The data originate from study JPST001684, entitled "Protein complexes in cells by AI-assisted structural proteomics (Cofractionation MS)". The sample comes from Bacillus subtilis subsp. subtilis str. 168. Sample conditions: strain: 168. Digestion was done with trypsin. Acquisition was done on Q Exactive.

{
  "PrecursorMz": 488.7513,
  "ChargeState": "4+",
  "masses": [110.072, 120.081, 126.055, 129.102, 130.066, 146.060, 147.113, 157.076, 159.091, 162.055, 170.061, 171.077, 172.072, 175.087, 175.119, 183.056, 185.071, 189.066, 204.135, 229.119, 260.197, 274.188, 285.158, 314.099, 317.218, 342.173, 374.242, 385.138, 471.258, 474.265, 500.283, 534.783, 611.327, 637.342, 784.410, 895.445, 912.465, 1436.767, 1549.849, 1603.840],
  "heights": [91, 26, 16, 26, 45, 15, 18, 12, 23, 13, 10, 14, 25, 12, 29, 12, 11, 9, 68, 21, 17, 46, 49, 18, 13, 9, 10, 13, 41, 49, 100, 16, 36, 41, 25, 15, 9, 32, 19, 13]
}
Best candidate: ESDAILREEIANHGLER [probable]
PTMs: none
Explained intensity: 27%
Backbone bonds with an ion: 5 of 16
Protein match: GMP synthase [glutamine-hydrolyzing] (guaA, P29727)
Residues: 414-430
Protein's organism: Bacillus subtilis
Neutral mass: 1950.976 Da
Identified fragments: 110.072 -> imm. H; 474.265 -> y4+; 611.327 -> y5+; 1436.767 -> y12+; 175.119 -> y1+; 1549.849 -> y13+; 314.099 -> b3-H2O+; 385.138 -> b4-H2O+